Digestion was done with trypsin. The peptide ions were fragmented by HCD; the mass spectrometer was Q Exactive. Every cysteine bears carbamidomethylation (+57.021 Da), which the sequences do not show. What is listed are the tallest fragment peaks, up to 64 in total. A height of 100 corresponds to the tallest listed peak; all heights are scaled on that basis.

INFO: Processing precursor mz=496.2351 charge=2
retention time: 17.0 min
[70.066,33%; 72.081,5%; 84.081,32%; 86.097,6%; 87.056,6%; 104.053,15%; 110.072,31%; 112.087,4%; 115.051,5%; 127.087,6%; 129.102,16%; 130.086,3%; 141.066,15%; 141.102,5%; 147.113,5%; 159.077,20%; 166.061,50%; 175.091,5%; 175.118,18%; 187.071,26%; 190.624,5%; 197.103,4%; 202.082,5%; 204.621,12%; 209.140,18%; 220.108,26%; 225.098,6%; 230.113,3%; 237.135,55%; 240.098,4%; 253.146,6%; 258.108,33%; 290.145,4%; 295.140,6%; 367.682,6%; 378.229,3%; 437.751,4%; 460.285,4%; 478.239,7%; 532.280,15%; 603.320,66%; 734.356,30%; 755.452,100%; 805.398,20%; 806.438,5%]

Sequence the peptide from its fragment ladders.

Since the precursor at m/z 496.2351 has charge 2+, its neutral mass is 990.456 Da.

We read the y series from the C-terminus, starting from water plus a proton (19.018):
y1 175.118: +156.100 = R
y2 290.145: +115.027 = D
y? 532.280: +242.135 = a gap that may be E + L/I, or K + N (this step gives no order)
y? 603.320: +71.040 = A
y? 734.356: +131.036 = M
y? 805.398: +71.042 = A
Whole peptide (MH+) minus the last y ion: 186.06 = a gap that may be W, or A + D, or E + G (this step gives no order)

The b-ion series, read from the N-terminus, with a start of 1.007 (one proton):
b? 187.071: +186.064 = a gap that may be W, or A + D, or E + G (this step gives no order)
b? 258.108: +71.037 = A

What the steps support is {186.064}AMA{242.135}DR; they leave the rest open.

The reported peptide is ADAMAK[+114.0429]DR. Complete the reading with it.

AD accounts for the 186.064 gap (calc. 186.064).
K[+114.0429] accounts for the 242.135 gap (calc. 242.138).
The whole peptide comes to 990.455 Da, against 990.456 measured.

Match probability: 0.99
Fragment assignments: y4 at 603.320, b3 at 258.108, y5 at 734.356, b2 at 187.071, y6 at 805.398, a2 at 159.077, y1 at 175.118, y3 at 532.280, imm. M at 104.053, y5²⁺ at 367.682, imm. R-NH3 at 112.087, b3-H2O at 240.098, y2 at 290.145, a3 at 230.113